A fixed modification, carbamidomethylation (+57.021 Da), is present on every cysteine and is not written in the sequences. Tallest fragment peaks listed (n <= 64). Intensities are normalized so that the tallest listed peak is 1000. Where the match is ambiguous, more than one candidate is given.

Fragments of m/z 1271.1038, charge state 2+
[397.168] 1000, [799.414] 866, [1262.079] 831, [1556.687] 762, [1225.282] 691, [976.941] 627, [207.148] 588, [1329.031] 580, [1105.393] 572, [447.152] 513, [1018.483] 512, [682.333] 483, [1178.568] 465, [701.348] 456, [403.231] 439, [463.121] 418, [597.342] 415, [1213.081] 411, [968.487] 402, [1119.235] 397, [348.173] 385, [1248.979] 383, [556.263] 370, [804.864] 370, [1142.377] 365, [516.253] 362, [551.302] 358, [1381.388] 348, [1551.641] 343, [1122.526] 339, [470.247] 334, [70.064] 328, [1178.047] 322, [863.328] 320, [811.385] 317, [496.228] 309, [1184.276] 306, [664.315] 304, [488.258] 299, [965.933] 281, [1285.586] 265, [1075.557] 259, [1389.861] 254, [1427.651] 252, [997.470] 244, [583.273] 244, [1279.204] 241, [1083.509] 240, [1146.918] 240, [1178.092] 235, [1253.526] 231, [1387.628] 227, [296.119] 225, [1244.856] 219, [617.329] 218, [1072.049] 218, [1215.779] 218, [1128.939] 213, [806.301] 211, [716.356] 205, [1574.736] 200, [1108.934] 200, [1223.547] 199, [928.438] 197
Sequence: VSPDTTVVWEWTGN[Deamidated]GGTHNVVER
Match probability: 90%
Chemical formula: C111H165N31O38
Calculated mass: 2540.1932 Da
Error: -0.1 ppm
Bond coverage: 7 of 22
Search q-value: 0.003
Protein match: Halocyanin (hcp5, I3R3N3)
Location: 98-120
Taxon: Haloferax mediterranei
Neutral mass: 2540.193 Da
Order not fixed by the main ion series: V1-S2, P3-V8, W11-G13, G15-V20, V21-R23
Assigned peaks: {"70.064": "imm(P)", "403.231": "y3", "583.273": "b6-18", "682.333": "b7-18", "799.414": "b8", "968.487": "y9", "1083.509": "y10", "1122.526": "y11-18", "1178.047": "y21^2", "1223.547": "y12-18", "1262.079": "prec-18^2", "1427.651": "y13", "1556.687": "y14"}

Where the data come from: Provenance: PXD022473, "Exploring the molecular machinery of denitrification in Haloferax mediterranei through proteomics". Material from Haloferax mediterranei ATCC 33500 was analysed. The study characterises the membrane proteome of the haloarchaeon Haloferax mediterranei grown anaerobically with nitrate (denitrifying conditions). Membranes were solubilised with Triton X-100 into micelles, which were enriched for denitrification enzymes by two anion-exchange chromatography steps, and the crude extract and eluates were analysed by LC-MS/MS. Sample conditions: strain: R-4 (ATCC 33500); material: membrane fraction (detergent micelles); genotype: wild type; treatment: anaerobic with 50 mM nitrate (denitrifying); time: 6 days anaerobic incubation; medium: 20% salt water with 0.5% yeast extract; extract: Triton X-100 solubilised membrane proteins; method: reversed-phase peptide LC, positive ESI QTOF, Auto MS/MS. Digestion was done with trypsin. The data were collected using CID fragmentation.